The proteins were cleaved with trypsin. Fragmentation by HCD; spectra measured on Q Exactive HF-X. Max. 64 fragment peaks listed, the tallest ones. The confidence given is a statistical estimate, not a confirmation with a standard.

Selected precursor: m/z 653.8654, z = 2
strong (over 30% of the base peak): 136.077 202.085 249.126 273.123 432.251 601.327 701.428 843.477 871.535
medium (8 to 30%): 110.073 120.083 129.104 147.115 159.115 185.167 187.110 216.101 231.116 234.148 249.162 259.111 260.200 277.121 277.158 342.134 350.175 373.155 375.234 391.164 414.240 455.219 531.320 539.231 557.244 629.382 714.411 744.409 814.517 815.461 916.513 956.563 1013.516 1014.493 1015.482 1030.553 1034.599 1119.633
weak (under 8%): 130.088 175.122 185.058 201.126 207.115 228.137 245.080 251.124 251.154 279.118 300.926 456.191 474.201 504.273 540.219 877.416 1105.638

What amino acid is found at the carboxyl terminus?
K = lysine.

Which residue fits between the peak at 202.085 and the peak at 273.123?
Gap: 71.038 | Match: alanine (A) | Residue mass: 71.037

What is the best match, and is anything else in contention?
SNAYGLGLVPTSK - near certain

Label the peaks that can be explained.
147.115 [y1], 234.148 [y2], 432.251 [y4], 531.320 [y5], 701.428 [y7], 814.517 [y8], 871.535 [y9], 1034.599 [y10], 1105.638 [y11], 202.085 [b2], 273.123 [b3], 129.104 [y1-H2O], 130.088 [y1-NH3], 414.240 [y4-H2O], 185.058 [b2-NH3], 228.137 [internal-GLG], 136.077 [imm Y]
Looks chimeric with: EFNTTLPEDLK [z=2] - 260.200 [y2], 277.121 [b2], 391.164 [b3], 504.273 [y4], 601.327 [y5], 714.411 [y6], 815.461 [y7], 916.513 [y8], 1030.553 [y9]